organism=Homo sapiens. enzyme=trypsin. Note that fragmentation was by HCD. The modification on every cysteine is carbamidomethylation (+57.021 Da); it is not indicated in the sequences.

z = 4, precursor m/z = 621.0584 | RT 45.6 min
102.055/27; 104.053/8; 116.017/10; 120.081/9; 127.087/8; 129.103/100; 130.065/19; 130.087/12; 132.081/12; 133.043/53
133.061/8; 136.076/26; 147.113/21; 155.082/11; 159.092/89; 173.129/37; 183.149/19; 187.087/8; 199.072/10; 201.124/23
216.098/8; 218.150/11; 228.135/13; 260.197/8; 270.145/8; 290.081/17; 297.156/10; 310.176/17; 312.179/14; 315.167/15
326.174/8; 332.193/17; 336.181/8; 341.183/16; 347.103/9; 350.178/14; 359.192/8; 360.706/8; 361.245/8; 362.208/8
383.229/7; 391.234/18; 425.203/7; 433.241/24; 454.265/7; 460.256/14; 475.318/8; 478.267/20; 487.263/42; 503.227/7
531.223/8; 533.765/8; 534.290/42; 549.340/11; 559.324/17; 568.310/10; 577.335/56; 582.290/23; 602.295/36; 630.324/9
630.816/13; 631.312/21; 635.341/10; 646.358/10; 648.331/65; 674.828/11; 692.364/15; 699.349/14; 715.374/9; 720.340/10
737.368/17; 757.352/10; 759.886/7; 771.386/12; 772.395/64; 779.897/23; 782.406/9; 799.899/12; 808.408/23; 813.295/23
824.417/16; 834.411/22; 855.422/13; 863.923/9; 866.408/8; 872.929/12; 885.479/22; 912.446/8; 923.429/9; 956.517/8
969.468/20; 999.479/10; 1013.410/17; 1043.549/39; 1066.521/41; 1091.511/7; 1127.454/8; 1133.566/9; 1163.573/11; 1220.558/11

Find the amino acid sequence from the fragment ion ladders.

Precursor m/z = 621.0584, charge = 4+, neutral mass = 2480.204 Da.

Beginning at water plus a proton (19.018), read the y ions from the C-terminus:
y1 147.113: +128.095 = K
y2 218.150: +71.037 = A
y3 332.193: +114.043 = N
y4 433.241: +101.048 = T
y5 534.290: +101.049 = T
y6 648.331: +114.041 = N
y7 834.411: +186.080 = W
y9 1091.511: +257.100 = a gap (could be A + W, or C(+57.02) + P, or E + Q, in either order)
y10 1220.558: +129.047 = E
Going from the last y ion to the whole peptide (MH+): 1260.65 = residues not identified by this step

The b series goes from the N-terminus, and its starting value is a proton (1.007):
b? 391.234: +390.227 = residues not identified by this step
b? 478.267: +87.033 = S
b? 577.335: +99.068 = V
b? 737.368: +160.033 = C(+57.02)
b? 866.408: +129.040 = E
b? 923.429: +57.021 = G
b? 1133.566: +210.137 = a gap (could be L/I + P, in either order)

b 1133.566 plus y 1220.558 differs from the neutral mass plus two protons by 128.10 = K

So far the sequence reads [390.227]SVCEG[210.137]KE[257.100]WNTTNAK, with masses in place of the unread parts.

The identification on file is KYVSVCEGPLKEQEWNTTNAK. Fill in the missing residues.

KYV accounts for the 390.227 gap (calc. 390.227).
PL accounts for the 210.137 gap (calc. 210.137).
QE accounts for the 257.100 gap (calc. 257.101).
Calculated mass 2480.201 Da; observed 2480.204 Da.

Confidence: firm
Explained peaks:
immonium E 102.055
internal GP-CO 127.087
y1-H2O 129.103
y1-NH3 130.087
immonium C(cam) 133.043
immonium Y 136.076
y1 147.113
internal GP 155.082
immonium W 159.092
y2-NH3 201.124
internal NT 216.098
y2 218.150
internal CE 290.081
y3-NH3 315.167
y3 332.193
internal CEG 347.103
b3 391.234
y4 433.241
b4-H2O 460.256
b4 478.267
internal WNTT 503.227
internal EWNT 531.223
y5 534.290
a5 549.340
b5-H2O 559.324
b5 577.335
y15³⁺ 582.290
y6-H2O 630.324
y6 648.331
y11²⁺ 674.828
b6-NH3 720.340
b6 737.368
b13²⁺ 759.886
y13-NH3²⁺ 771.386
y13²⁺ 779.897
y14-NH3²⁺ 799.899
y14²⁺ 808.408
y7 834.411
y15-H2O²⁺ 863.923
b7 866.408
y15²⁺ 872.929
b8 923.429
y9 1091.511
b10 1133.566
y10 1220.558